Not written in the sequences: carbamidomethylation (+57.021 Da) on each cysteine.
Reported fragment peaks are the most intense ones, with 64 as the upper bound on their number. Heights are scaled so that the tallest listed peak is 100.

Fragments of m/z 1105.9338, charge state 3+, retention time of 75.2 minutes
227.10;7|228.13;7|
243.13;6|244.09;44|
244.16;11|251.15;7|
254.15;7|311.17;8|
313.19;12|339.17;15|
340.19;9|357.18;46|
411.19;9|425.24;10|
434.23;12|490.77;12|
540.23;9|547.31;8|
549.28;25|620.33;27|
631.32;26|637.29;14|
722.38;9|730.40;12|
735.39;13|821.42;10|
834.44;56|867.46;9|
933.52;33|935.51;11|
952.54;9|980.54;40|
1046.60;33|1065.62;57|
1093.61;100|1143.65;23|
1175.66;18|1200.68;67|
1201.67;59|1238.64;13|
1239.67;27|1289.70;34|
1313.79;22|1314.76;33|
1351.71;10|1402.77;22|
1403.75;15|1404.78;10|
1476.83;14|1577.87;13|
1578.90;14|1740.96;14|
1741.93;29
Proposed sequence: TFRPEVHLLPPPSEELALNELVTLTCLAR [high]
Mods: only the fixed ones; Molecular formula: C149H243N39O44S; Calculated monoisotopic mass: 3314.7697 Da; Intensity explained: 57%; Backbone bonds with an ion: 12 of 28; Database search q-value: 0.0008; Neutral mass: 3314.780 Da; Peptide ends: one end was not made by the enzyme
Matched peaks: PE internal = 227.10; LN internal = 228.13; EL internal = 243.13; NE internal = 244.09; HL internal = 251.15; b6-NH3 2+ = 357.18; PPSE internal = 411.19; b7 2+ = 434.23; b8 2+ = 490.77; PPSEE internal = 540.23; b9 2+ = 547.31; y5 = 620.33; b5 = 631.32; PPPSEE internal = 637.29; b6 = 730.40; y7 = 834.44; b7 = 867.46; y8 = 933.52; a8 = 952.54; b8 = 980.54; y9 = 1046.60; a9 = 1065.62; b9 = 1093.61; y10 = 1175.66; y11 = 1289.70; y12 = 1402.77

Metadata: Sampled organism(s): Homo sapiens. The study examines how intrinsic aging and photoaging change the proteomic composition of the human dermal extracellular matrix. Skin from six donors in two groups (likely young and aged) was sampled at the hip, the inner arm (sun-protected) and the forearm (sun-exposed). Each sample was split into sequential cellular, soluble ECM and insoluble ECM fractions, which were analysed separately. Sample conditions: material: skin, inner arm (sun-protected); extract: cellular fraction (NaCl/CHAPS). The peptides come from proteins digested with trypsin. The mass spectrometer was LTQ Orbitrap Velos.